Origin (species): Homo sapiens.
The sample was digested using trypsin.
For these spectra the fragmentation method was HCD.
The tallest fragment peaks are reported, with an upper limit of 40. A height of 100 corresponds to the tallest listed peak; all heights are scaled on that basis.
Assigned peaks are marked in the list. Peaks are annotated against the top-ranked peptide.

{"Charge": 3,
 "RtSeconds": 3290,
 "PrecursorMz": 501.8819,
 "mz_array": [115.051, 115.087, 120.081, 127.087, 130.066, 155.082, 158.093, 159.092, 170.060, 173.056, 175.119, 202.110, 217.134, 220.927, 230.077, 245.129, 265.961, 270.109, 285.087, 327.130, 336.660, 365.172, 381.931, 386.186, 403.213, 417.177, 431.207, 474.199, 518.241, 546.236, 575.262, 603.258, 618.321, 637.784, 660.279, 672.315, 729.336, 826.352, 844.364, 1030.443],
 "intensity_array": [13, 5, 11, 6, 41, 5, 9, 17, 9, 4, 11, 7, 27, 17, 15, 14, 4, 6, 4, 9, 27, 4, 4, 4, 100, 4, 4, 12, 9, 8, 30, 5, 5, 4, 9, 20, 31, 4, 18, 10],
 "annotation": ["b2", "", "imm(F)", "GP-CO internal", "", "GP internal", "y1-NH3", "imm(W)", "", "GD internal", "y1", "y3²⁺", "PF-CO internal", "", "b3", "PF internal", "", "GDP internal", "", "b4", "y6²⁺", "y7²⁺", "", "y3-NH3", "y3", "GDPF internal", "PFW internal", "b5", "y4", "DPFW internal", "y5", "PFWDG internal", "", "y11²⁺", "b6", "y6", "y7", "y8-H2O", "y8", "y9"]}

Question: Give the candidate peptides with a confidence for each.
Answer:
#1 GGDPFWDGPGDPMR (prob. 99%)